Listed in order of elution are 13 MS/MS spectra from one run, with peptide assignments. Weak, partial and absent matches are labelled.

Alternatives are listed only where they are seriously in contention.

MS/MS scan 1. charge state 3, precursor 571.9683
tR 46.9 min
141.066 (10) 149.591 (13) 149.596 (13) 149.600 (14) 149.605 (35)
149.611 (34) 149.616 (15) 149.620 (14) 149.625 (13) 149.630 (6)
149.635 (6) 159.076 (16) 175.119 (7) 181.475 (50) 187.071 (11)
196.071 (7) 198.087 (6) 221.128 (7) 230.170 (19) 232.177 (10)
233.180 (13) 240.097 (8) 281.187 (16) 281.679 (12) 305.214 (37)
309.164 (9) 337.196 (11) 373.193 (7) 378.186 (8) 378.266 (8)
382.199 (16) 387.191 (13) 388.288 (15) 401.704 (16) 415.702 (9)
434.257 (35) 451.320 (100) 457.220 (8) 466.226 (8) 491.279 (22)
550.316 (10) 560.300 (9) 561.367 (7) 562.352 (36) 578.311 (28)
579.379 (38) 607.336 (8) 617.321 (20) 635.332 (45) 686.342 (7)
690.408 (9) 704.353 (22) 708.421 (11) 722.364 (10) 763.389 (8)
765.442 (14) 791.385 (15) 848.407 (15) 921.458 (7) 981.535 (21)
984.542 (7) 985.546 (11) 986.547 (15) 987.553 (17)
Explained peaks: nothing assigned
Proposed sequence: unknown

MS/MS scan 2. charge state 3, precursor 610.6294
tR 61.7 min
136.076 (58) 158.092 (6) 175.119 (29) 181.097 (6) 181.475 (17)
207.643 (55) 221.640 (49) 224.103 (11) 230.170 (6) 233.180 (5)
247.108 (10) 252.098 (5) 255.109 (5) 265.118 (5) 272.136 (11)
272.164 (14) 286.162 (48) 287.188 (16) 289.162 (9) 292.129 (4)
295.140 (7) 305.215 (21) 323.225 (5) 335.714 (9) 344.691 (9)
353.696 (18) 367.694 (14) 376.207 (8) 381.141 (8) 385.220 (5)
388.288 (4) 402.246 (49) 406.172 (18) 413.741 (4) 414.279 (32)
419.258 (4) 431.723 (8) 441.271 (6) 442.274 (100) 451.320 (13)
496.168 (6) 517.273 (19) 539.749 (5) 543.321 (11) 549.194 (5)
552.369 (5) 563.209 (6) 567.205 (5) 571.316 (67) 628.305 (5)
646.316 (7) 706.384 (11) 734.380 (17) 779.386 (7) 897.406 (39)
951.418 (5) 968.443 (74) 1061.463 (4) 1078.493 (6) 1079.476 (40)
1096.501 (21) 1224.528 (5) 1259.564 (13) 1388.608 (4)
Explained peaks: 175.119 -> y1 +R, 289.162 -> y2 +N, 402.246 -> y3 +L, 517.273 -> y4 +D, 646.316 -> y5 +E, 897.406 -> y8 +N(-17.03)GP, 968.443 -> y9 +A, 1096.501 -> y10 +Q, 1259.564 -> y11 +Y, 1388.608 -> y12 +E, 442.274 -> b1 +(+304.21)-H, 221.640 -> b1^2+, 571.316 -> b2 +E, 286.162 -> b2^2+, 734.380 -> b3 +Y, 367.694 -> b3^2+, 431.723 -> b4^2+ +Q, 158.092 -> y1-17, 272.136 -> y2-17, 385.220 -> y3-17, 628.305 -> y5-18, 951.418 -> y9-17, 1078.493 -> y10-18, 1079.476 -> y10-17, 539.749 -> y10-18^2+, 414.279 -> a1, 543.321 -> a2, 706.384 -> a3, 252.098 -> int N(-17.03)GP, 292.129 -> int YQ, 381.141 -> int N(-17.03)GPE, 136.076 -> Imm-Y, 305.215 -> cleaved tag
Proposed sequence: (+304.21)-HEYQAN(-17.03)GPEDLNR (prob. 0.70); else something else (prob. 0.30)

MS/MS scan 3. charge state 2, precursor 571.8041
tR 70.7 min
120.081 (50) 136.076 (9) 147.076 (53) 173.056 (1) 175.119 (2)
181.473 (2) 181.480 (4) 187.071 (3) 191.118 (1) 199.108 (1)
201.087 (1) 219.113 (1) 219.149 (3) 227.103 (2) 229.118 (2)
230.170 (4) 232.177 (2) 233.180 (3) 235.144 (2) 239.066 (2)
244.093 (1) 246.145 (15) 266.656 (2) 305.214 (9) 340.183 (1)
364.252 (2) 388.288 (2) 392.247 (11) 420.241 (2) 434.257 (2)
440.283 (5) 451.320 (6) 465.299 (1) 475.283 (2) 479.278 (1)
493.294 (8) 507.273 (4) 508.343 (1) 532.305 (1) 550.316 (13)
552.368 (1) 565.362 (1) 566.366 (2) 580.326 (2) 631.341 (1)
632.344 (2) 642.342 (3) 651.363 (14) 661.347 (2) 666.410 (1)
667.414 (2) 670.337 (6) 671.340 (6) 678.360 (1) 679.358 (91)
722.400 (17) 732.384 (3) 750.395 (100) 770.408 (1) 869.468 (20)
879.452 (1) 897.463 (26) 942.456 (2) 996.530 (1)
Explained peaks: 147.076 -> y1 +Q, 246.145 -> y2 +V, 392.247 -> b1 +(+304.21)-S, 493.294 -> b2 +T, 550.316 -> b3 +G, 679.358 -> b4 +E, 750.395 -> b5 +A, 897.463 -> b6 +F, 996.530 -> b7 +V, 229.118 -> y2-17, 475.283 -> b2-18, 532.305 -> b3-18, 661.347 -> b4-18, 732.384 -> b5-18, 879.452 -> b6-18, 364.252 -> a1, 465.299 -> a2, 651.363 -> a4, 722.400 -> a5, 869.468 -> a6, 187.071 -> int GE, 191.118 -> int AF-28, 201.087 -> int EA, 219.113 -> int AF, 120.081 -> Imm-F, 305.214 -> cleaved tag
Proposed sequence: (+304.21)-STGEAFVQ (prob. 0.99)

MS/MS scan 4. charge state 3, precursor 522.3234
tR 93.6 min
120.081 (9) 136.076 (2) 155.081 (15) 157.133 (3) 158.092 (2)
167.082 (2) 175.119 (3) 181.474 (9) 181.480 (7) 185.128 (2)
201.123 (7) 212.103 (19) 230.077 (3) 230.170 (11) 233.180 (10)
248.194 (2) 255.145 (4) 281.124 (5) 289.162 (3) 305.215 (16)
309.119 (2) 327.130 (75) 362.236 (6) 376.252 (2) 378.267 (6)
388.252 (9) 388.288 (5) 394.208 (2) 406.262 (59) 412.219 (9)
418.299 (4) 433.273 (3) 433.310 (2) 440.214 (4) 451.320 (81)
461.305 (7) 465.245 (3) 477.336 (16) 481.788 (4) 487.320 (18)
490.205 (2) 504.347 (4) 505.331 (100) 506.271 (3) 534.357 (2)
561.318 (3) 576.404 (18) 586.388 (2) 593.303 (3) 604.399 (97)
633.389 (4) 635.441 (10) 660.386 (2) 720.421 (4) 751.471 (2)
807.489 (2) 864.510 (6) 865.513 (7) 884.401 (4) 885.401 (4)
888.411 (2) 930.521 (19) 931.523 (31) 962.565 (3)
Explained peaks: 451.320 -> y1 +K(+304.21), 635.441 -> y3 +LA, 807.489 -> y5 +GD, 864.510 -> y6 +G, 406.262 -> b1 +(+304.21)-T, 505.331 -> b2 +V, 604.399 -> b3 +V, 930.521 -> b7, 433.310 -> y1-18, 504.347 -> y2-18, 487.320 -> b2-18, 586.388 -> b3-18, 378.267 -> a1, 477.336 -> a2, 576.404 -> a3, 155.081 -> int PG, 157.133 -> int LA-28, 185.128 -> int LA, 212.103 -> int PGG, 230.077 -> int GGD, 327.130 -> int PGGD, 440.214 -> int PGGDL, 305.215 -> cleaved tag
Proposed sequence: (+304.21)-TVVPGGDLAK(+304.21) (prob. 0.99)

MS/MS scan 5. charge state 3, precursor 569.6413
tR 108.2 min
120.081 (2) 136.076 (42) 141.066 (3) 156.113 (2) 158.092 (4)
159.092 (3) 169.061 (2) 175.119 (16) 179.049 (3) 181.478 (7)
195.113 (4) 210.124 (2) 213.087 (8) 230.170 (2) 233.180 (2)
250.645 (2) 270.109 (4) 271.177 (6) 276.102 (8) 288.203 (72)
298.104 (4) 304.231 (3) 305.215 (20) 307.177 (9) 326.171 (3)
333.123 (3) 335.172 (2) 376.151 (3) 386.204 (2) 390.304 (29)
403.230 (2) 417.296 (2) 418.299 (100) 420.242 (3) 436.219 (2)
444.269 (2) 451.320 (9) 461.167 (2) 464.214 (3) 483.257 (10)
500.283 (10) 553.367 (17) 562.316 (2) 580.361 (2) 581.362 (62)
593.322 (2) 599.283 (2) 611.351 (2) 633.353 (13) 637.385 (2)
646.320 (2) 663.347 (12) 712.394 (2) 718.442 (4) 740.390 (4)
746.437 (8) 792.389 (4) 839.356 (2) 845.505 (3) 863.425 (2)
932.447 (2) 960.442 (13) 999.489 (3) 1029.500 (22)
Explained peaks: 175.119 -> y1 +R, 288.203 -> y2 +L, 403.230 -> y3 +D, 500.283 -> y4 +P, 250.645 -> y4^2+, 663.347 -> y5 +Y, 792.389 -> y6 +E, 863.425 -> y7 +A, 932.447 -> y8 +S(-18.01), 1029.500 -> y9 +P, 418.299 -> b1 +(+304.21)-L, 581.362 -> b2 +Y, 158.092 -> y1-17, 271.177 -> y2-17, 386.204 -> y3-17, 483.257 -> y4-17, 646.320 -> y5-17, 390.304 -> a1, 553.367 -> a2, 141.066 -> int S(-18.01)A, 195.113 -> int PP, 213.087 -> int PD, 270.109 -> int S(-18.01)AE, 326.171 -> int PDL, 335.172 -> int PPS(-18.01)A, 376.151 -> int YPD, 464.214 -> int PPS(-18.01)AE, 136.076 -> Imm-Y, 305.215 -> cleaved tag
Proposed sequence: (+304.21)-LYPPS(-18.01)AEYPDLR (prob. 0.90)

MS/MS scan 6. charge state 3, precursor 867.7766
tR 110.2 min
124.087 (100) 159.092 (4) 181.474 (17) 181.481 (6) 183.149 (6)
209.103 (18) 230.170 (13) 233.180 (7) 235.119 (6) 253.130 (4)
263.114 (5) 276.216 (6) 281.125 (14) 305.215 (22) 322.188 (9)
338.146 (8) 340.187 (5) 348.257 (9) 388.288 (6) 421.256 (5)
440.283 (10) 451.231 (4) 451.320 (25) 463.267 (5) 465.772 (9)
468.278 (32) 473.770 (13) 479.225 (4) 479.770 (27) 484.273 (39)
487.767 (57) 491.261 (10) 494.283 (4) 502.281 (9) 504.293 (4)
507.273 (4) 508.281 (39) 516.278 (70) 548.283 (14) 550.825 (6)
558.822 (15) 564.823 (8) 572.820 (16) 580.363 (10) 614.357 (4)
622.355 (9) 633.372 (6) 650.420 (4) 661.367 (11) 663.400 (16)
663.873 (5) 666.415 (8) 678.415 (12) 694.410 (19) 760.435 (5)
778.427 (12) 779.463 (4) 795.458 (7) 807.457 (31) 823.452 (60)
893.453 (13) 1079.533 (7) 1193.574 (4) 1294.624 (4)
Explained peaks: 451.320 -> y1 +K(+304.21), 580.363 -> y2 +E, 479.225 -> y5^2+ +DDM(+15.99), 468.278 -> b1 +(+304.21)-Y, 678.415 -> b3 +PI, 807.457 -> b4 +E, 614.357 -> b8^2+, 663.400 -> y3-64, 778.427 -> y4-64, 893.453 -> y5-64, 440.283 -> a1, 650.420 -> a3, 779.463 -> a4, 159.092 -> Imm-W, 305.215 -> cleaved tag
Proposed sequence: (+304.21)-YPIEHGIITNW(+15.99)DDM(+15.99)EK(+304.21) (prob. 0.25); else (+304.21)-YP(+15.99)IEHGIITNWDDM(+15.99)EK(+304.21) (prob. 0.10); else something else (prob. 0.65)

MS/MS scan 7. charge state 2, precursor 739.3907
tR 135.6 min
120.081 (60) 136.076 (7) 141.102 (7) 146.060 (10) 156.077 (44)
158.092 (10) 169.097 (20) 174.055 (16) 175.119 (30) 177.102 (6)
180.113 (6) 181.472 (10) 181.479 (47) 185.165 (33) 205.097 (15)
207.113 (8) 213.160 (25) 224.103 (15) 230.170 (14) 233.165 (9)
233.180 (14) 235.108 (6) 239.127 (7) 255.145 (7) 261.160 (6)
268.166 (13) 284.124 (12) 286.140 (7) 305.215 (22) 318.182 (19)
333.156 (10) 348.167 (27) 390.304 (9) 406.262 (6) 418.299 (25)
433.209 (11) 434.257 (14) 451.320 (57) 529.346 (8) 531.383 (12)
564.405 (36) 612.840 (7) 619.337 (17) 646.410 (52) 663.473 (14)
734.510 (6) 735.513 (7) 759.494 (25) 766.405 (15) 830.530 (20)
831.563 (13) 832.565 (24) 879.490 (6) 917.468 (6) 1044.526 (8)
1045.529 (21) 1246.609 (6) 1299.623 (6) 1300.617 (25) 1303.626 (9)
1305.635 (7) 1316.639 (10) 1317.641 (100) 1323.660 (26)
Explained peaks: 175.119 -> y1 +R, 1044.526 -> y8, 434.257 -> b1 +(+304.21)-E, 619.337 -> b3 +QG, 766.405 -> b4 +F, 879.490 -> b5 +L, 158.092 -> y1-17, 348.167 -> y2-17, 406.262 -> a1, 120.081 -> Imm-F, 305.215 -> cleaved tag
Proposed sequence: (+304.21)-EQGFLSFW(+3.99)R (prob. 0.70); else something else (prob. 0.30)

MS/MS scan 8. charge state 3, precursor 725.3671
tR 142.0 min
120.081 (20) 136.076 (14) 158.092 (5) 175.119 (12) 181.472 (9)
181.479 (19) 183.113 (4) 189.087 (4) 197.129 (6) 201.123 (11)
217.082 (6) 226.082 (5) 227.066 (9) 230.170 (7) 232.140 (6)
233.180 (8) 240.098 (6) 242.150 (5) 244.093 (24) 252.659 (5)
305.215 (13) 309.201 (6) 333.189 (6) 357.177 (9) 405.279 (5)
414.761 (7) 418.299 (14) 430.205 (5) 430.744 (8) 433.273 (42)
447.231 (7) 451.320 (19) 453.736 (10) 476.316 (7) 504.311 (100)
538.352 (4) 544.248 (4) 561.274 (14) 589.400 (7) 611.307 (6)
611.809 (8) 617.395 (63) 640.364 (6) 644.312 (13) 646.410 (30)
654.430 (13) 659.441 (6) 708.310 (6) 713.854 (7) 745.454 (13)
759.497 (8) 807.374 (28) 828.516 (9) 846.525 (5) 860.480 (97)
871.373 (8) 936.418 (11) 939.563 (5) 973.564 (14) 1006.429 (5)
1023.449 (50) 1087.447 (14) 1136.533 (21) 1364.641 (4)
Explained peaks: 175.119 -> y1 +R, 232.140 -> y2 +G, 333.189 -> y3 +T, 447.231 -> y4 +N, 561.274 -> y5 +N, 708.310 -> y6 +M(+15.99), 871.373 -> y7 +Y, 1087.447 -> y9 +SE, 433.273 -> b1 +(+304.21)-Q, 504.311 -> b2 +A, 617.395 -> b3 +L, 745.454 -> b4 +Q, 860.480 -> b5 +D, 973.564 -> b6 +L, 158.092 -> y1-17, 430.205 -> y4-17, 544.248 -> y5-17, 644.312 -> y6-64, 807.374 -> y7-64, 936.418 -> y8-64, 1023.449 -> y9-64, 1136.533 -> y10-64, 1364.641 -> y12-64, 405.279 -> a1, 476.316 -> a2, 589.400 -> a3, 183.113 -> int LS-18, 189.087 -> int SE-28, 201.123 -> int LS, 217.082 -> int SE, 242.150 -> int LQ, 244.093 -> int QD, 357.177 -> int LQD, 136.076 -> Imm-Y, 305.215 -> cleaved tag
Proposed sequence: (+304.21)-QALQDLLSEYM(+15.99)NNTGR selected as M+1 (prob. 0.99)

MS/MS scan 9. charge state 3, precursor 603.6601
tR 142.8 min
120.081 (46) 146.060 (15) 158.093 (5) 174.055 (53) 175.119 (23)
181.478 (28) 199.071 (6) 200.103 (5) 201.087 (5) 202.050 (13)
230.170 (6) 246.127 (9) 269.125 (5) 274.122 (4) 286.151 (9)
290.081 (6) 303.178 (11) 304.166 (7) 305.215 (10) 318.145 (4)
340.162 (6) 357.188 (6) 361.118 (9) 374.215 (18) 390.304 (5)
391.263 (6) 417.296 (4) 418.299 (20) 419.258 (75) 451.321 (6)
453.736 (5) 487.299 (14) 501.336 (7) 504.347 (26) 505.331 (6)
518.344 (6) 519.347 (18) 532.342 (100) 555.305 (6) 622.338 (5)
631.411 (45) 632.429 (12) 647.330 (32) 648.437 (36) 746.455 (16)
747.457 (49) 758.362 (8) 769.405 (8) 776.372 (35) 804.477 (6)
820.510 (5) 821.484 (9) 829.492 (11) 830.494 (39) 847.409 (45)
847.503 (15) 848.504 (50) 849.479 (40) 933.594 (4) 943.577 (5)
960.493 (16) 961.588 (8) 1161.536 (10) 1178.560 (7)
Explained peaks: 175.119 -> y1 +R, 303.178 -> y2 +Q, 374.215 -> y3 +A, 487.299 -> y4 +I, 647.330 -> y5 +C(+57.02), 776.372 -> y6 +E, 847.409 -> y7 +A, 960.493 -> y8 +I, 1178.560 -> y9 +W(+31.99), 419.258 -> b1 +(+304.21)-N, 532.342 -> b2 +I, 631.411 -> b3 +V, 849.479 -> b4 +W(+31.99), 158.093 -> y1-17, 286.151 -> y2-17, 357.188 -> y3-17, 758.362 -> y6-18, 1161.536 -> y9-17, 391.263 -> a1, 504.347 -> a2, 821.484 -> a4, 200.103 -> int AQ, 201.087 -> int AE, 246.127 -> int C(+57.02)I-28, 274.122 -> int C(+57.02)I, 290.081 -> int EC(+57.02), 318.145 -> int VW(+31.99), 361.118 -> int AEC(+57.02), 305.215 -> cleaved tag
Proposed sequence: (+304.21)-NIVW(+31.99)IAEC(+57.02)IAQR (prob. 0.90)

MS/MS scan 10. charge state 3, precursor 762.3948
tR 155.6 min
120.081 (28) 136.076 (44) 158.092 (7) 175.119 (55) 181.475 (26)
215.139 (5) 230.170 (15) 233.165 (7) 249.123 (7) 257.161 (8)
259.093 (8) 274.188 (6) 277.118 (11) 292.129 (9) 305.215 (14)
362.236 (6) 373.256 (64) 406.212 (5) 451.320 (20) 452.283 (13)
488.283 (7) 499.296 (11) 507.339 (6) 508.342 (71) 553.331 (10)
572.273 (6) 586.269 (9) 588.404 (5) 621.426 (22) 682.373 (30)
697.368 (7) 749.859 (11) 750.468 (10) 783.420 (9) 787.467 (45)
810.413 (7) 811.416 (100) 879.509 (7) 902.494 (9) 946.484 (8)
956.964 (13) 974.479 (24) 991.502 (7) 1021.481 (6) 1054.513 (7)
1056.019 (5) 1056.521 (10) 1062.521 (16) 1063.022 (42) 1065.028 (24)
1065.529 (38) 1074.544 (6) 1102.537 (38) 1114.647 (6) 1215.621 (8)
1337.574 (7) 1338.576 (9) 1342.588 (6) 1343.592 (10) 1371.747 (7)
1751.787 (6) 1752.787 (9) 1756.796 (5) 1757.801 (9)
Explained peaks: 175.119 -> y1 +R, 274.188 -> y2 +V, 373.256 -> y3 +V, 488.283 -> y4 +D, 787.467 -> y7 +SVL, 902.494 -> y8 +D, 1114.647 -> y10 +LV, 697.368 -> y13^2+ +GAE(+21.98), 362.236 -> b1 +(+304.21)-G, 499.296 -> b2 +H, 586.269 -> b8^2+, 749.859 -> b11^2+ +LVD, 956.964 -> b15^2+, 158.092 -> y1-17, 257.161 -> y2-17, 136.076 -> Imm-Y, 305.215 -> cleaved tag
Proposed sequence: (+304.21)-GHYTEGAELVDSVLDVVR with a sodium ion in place of a proton (+21.982 Da); the site is not settled (prob. 0.90)

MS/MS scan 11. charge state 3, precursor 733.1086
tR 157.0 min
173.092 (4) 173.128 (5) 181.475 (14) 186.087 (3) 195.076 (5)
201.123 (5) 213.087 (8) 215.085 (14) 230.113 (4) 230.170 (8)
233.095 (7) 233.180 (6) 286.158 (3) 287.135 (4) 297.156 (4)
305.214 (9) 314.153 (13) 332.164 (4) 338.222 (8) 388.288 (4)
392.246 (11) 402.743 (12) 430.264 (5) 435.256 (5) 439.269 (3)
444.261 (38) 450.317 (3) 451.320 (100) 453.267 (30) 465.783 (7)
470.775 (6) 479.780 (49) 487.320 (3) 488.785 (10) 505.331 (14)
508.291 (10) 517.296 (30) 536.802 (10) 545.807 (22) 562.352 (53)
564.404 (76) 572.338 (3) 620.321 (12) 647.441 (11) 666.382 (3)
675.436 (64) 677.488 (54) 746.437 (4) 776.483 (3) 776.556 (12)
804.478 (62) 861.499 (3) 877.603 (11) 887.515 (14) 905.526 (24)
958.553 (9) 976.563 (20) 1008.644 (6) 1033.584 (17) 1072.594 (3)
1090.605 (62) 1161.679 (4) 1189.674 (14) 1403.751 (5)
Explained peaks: 451.320 -> y1 +K(+304.21), 564.404 -> y2 +I, 677.488 -> y3 +L, 776.556 -> y4 +V, 877.603 -> y5 +T, 1008.644 -> y6 +M, 392.246 -> b1 +(+304.21)-S, 505.331 -> b2 +L, 562.352 -> b3 +G, 675.436 -> b4 +I, 804.478 -> b5 +E, 905.526 -> b6 +T, 976.563 -> b7 +A, 1033.584 -> b8 +G, 1090.605 -> b9 +G, 1189.674 -> b10 +V, 487.320 -> b2-18, 887.515 -> b6-18, 958.553 -> b7-18, 1072.594 -> b9-18, 1403.751 -> b12-18, 647.441 -> a4, 776.483 -> a5, 1161.679 -> a10, 173.092 -> int TA, 173.128 -> int TV-28, 186.087 -> int AGG, 201.123 -> int TV, 215.085 -> int MT-18, 230.113 -> int TAG, 233.095 -> int MT, 287.135 -> int TAGG, 314.153 -> int VMT-18, 332.164 -> int VMT, 305.214 -> cleaved tag
Proposed sequence: (+304.21)-SLGIETAGGVMTVLIK(+304.21) (prob. 0.95); else (+304.21)-SLGLETAGGVMTVLIK(+304.21) (prob. 0.05)

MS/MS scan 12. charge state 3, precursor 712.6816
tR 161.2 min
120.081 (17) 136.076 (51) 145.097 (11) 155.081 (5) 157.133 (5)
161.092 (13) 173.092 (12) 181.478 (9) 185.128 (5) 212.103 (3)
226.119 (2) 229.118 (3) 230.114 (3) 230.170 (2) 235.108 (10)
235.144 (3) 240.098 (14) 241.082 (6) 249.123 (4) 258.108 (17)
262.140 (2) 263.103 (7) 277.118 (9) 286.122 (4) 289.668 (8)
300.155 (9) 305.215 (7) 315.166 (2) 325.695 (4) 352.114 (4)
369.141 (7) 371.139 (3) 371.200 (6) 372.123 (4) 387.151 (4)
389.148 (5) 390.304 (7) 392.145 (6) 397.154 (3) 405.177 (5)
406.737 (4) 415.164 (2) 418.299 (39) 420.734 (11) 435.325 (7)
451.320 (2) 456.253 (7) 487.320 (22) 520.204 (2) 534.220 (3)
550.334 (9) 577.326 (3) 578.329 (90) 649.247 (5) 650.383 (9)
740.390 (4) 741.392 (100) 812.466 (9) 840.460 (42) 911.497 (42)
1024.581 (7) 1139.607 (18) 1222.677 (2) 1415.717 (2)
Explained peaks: 161.092 -> y2 +AA, 262.140 -> y3 +T, 418.299 -> b1 +(+304.21)-L, 578.329 -> b2 +C(+57.02), 741.392 -> b3 +Y, 840.460 -> b4 +V, 911.497 -> b5 +A, 1024.581 -> b6 +L, 1139.607 -> b7 +D, 1415.717 -> b9 +FE, 315.166 -> y4-18, 390.304 -> a1, 550.334 -> a2, 812.466 -> a4, 145.097 -> int AT-28, 155.081 -> int AT-18, 157.133 -> int AL-28, 173.092 -> int AT, 185.128 -> int AL, 229.118 -> int LD, 230.114 -> int EQ-28, 235.108 -> int DF-28, 240.098 -> int EQ-18, 249.123 -> int FE-28, 258.108 -> int EQ, 263.103 -> int DF, 277.118 -> int FE, 300.155 -> int ALD, 369.141 -> int EQE-18, 371.139 -> int QEM-18, 387.151 -> int EQE, 389.148 -> int QEM, 392.145 -> int DFE, 405.177 -> int FEQ, 520.204 -> int DFEQ, 534.220 -> int FEQE, 120.081 -> Imm-F, 136.076 -> Imm-Y, 305.215 -> cleaved tag
Proposed sequence: (+304.21)-LC(+57.02)YVALDFEQEMATAA (prob. 0.99)

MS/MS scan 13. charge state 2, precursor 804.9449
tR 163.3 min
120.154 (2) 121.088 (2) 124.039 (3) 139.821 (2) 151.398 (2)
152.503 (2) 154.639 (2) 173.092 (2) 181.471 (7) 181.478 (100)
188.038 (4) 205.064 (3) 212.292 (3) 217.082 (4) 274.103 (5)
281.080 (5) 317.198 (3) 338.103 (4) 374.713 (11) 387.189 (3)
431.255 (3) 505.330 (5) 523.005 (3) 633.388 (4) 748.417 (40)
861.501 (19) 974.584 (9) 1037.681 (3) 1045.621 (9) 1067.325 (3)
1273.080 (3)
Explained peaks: 281.080 -> y2 +M(+15.99)D, 338.103 -> y3 +G, 505.330 -> b2 +(+304.21)-SL, 633.388 -> b3 +Q, 748.417 -> b4 +D, 861.501 -> b5 +I, 974.584 -> b6 +I, 1045.621 -> b7 +A, 217.082 -> y2-64, 274.103 -> y3-64, 387.189 -> y4-64
Proposed sequence: (+304.21)-SLQDIIAILGM(+15.99)D (prob. 0.99)

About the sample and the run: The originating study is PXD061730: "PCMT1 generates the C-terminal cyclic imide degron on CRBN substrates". Organisms in this study: Homo sapiens and Mus musculus. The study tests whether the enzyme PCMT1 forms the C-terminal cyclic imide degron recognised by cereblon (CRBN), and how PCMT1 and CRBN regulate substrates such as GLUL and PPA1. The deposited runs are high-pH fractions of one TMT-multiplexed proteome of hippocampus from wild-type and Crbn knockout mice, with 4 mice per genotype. The sample: run type: fraction series; material: hippocampus; tmt channels: wild type and Crbn knockout mice (4 each); fraction: 7. Proteins were cut into peptides with trypsin. Setup: Orbitrap Eclipse, HCD.